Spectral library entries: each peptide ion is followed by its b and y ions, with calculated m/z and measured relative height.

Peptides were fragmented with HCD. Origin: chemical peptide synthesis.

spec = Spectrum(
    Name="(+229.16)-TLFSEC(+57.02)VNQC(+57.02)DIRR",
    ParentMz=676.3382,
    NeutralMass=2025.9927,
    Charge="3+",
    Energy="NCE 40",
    msms={166.114: (3, "y2(2+)"), 175.119: (100, "y1"), 222.656: (63, "y3(2+)"), 280.169: (3, "y4(2+)"), 331.218: (47, "b1"), 360.185: (3, "y5(2+)"), 424.214: (6, "y6(2+)"), 444.302: (94, "b2"), 481.235: (5, "y7(2+)"), 530.769: (4, "y8(2+)"), 559.331: (5, "y4"), 591.370: (84, "b3"), 610.785: (13, "y9(2+)"), 675.306: (3, "y10(2+)"), 678.402: (59, "b4"), 718.822: (9, "y11(2+)"), 792.356: (11, "y12(2+)"), 807.445: (90, "b5"), 847.420: (4, "y6"), 848.898: (8, "y13(2+)"), 926.948: (7, "b13(2+)"), 961.463: (5, "y7"), 967.476: (43, "b6"), 1066.544: (8, "b7"), 1180.587: (7, "b8"), 1436.637: (2, "y11"), 1583.703: (3, "y12")}
)

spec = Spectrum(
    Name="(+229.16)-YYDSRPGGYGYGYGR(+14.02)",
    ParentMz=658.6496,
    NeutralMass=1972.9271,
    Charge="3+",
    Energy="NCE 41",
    msms={189.135: (63, "y1"), 246.156: (19, "y2"), 393.234: (39, "b1"), 409.219: (3, "y3"), 457.732: (9, "b5(2+)"), 466.241: (20, "y4"), 530.746: (12, "y10(2+)"), 556.297: (22, "b2"), 563.280: (2, "b8(2+)"), 629.304: (9, "y5"), 644.812: (4, "b9(2+)"), 652.313: (100, "y12(2+)"), 671.324: (93, "b3"), 673.322: (14, "b10(2+)"), 686.326: (28, "y6"), 709.826: (5, "y13(2+)"), 754.854: (3, "b11(2+)"), 758.356: (13, "b4"), 783.365: (11, "b12(2+)"), 849.389: (9, "y7"), 893.407: (7, "b14(2+)"), 906.410: (11, "y8"), 963.432: (24, "y9"), 1060.485: (57, "y10")}
)

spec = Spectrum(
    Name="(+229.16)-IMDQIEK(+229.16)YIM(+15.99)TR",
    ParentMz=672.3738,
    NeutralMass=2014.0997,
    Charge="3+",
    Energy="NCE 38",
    msms={175.119: (47, "y1"), 276.167: (17, "y2"), 343.254: (45, "b1"), 423.202: (3, "y3"), 474.295: (16, "b2"), 528.807: (10, "y6(2+)"), 536.286: (2, "y4"), 589.322: (100, "b3"), 593.329: (3, "y7(2+)"), 649.871: (4, "y8(2+)"), 658.886: (66, "b7(2+)"), 699.349: (3, "y5"), 713.900: (25, "y9(2+)"), 717.380: (34, "b4"), 740.418: (53, "b8(2+)"), 771.413: (3, "y10(2+)"), 796.960: (30, "b9(2+)"), 830.464: (11, "b5"), 836.934: (9, "y11(2+)"), 870.477: (5, "b10(2+)"), 921.001: (8, "b11(2+)"), 959.507: (11, "b6")}
)

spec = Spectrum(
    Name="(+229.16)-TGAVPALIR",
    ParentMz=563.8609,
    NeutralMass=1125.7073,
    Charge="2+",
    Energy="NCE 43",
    msms={175.119: (92, "y1"), 288.203: (9, "y2"), 331.218: (12, "b1"), 388.239: (12, "b2"), 401.287: (4, "y3"), 459.276: (65, "b3"), 472.324: (2, "y4"), 558.345: (100, "b4"), 569.377: (25, "y5"), 655.398: (6, "b5"), 668.445: (5, "y6"), 726.435: (44, "b6"), 739.482: (4, "y7"), 796.504: (17, "y8"), 839.519: (13, "b7")}
)

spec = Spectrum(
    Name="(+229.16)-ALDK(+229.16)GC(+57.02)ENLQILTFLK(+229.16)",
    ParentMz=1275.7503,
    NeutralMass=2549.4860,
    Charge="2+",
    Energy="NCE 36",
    msms={301.207: (16, "b1"), 376.276: (100, "y1"), 414.291: (11, "b2"), 489.360: (39, "y2"), 529.318: (47, "b3"), 636.428: (32, "y3"), 673.861: (7, "b8(2+)"), 730.403: (14, "b9(2+)"), 737.476: (43, "y4"), 794.432: (69, "b10(2+)"), 850.560: (38, "y5"), 850.974: (35, "b11(2+)"), 886.576: (18, "b4"), 907.516: (26, "b12(2+)"), 943.598: (10, "b5"), 958.040: (11, "b13(2+)"), 963.644: (20, "y6"), 1011.595: (60, "y13(2+)"), 1091.703: (12, "y7"), 1125.650: (13, "y15(2+)"), 1232.671: (16, "b7"), 1346.714: (17, "b8"), 1459.798: (9, "b9"), 1587.856: (25, "b10"), 1700.941: (8, "b11")}
)

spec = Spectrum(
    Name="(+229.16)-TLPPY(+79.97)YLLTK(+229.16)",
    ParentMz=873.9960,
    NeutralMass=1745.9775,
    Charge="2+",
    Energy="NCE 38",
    msms={331.218: (92, "b1"), 376.276: (24, "y1"), 444.302: (100, "b2"), 477.323: (26, "y2"), 541.355: (3, "b3"), 590.407: (18, "y3"), 603.822: (9, "y7(2+)"), 652.349: (38, "y8(2+)"), 703.492: (9, "y4"), 866.555: (7, "y5"), 881.437: (1, "b5"), 1044.500: (2, "b6"), 1109.584: (2, "y6"), 1157.584: (2, "b7"), 1206.637: (10, "y7"), 1270.669: (1, "b8"), 1303.690: (33, "y8"), 1416.774: (2, "y9")}
)

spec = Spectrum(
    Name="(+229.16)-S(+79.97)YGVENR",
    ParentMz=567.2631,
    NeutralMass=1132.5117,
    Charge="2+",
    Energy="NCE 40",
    msms={175.119: (74, "y1"), 289.162: (100, "y2"), 369.182: (6, "y6(2+)"), 397.169: (19, "b1"), 418.204: (13, "y3"), 517.273: (6, "y4"), 560.232: (3, "b2"), 574.294: (21, "y5"), 617.253: (14, "b3"), 716.322: (11, "b4"), 737.358: (25, "y6"), 845.364: (11, "b5")}
)

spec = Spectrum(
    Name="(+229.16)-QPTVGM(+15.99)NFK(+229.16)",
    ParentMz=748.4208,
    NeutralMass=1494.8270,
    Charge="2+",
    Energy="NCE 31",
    msms={358.229: (100, "b1"), 376.276: (12, "y1"), 523.344: (4, "y2"), 556.329: (8, "b3"), 569.810: (10, "y8(2+)"), 637.387: (6, "y3"), 655.398: (10, "b4"), 712.419: (4, "b5"), 841.444: (6, "y5"), 940.512: (2, "y6"), 1138.613: (17, "y8")}
)

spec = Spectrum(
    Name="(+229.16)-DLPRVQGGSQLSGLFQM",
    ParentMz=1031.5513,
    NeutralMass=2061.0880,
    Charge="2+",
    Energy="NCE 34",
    msms={150.058: (4, "y1"), 278.117: (17, "y2"), 345.197: (53, "b1"), 425.185: (8, "y3"), 458.281: (16, "b2"), 526.806: (2, "b8(2+)"), 570.322: (2, "b9(2+)"), 634.351: (26, "b10(2+)"), 690.893: (21, "b11(2+)"), 711.435: (4, "b4"), 734.409: (29, "b12(2+)"), 762.920: (100, "b13(2+)"), 819.462: (55, "b14(2+)"), 892.996: (24, "b15(2+)"), 938.562: (4, "b6"), 957.026: (19, "b16(2+)"), 995.584: (2, "b7"), 1052.605: (2, "b8"), 1139.637: (3, "b9"), 1267.696: (8, "b10"), 1380.780: (5, "b11"), 1467.812: (3, "b12"), 1524.833: (7, "b13"), 1604.821: (4, "y15"), 1637.917: (6, "b14"), 1717.905: (5, "y16"), 1784.986: (2, "b15")}
)

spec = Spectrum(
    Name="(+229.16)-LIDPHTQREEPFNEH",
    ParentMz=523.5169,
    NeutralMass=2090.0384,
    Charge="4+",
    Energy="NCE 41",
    msms={156.077: (59, "y1"), 285.119: (4, "y2"), 343.254: (29, "b1"), 399.162: (4, "y3"), 456.338: (15, "b2"), 475.216: (5, "y11(3+)"), 546.231: (2, "y4"), 571.365: (100, "b3"), 593.268: (2, "y9(2+)"), 643.283: (5, "y5"), 643.792: (6, "y10(2+)"), 668.418: (2, "b4"), 712.321: (2, "y11(2+)")}
)

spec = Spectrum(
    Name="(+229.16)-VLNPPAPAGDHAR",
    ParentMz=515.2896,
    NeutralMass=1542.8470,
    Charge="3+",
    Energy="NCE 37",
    msms={175.119: (6, "y1"), 246.156: (2, "y2"), 313.654: (2, "y6(2+)"), 329.239: (12, "b1"), 362.180: (16, "y7(2+)"), 383.215: (22, "y3"), 442.323: (18, "b2"), 446.225: (1, "y9(2+)"), 494.752: (4, "y10(2+)"), 498.242: (1, "y4"), 555.263: (10, "y5"), 556.366: (100, "b3"), 626.300: (14, "y6"), 653.418: (3, "b4"), 723.353: (42, "y7"), 794.390: (11, "y8"), 821.508: (4, "b6"), 891.443: (14, "y9")}
)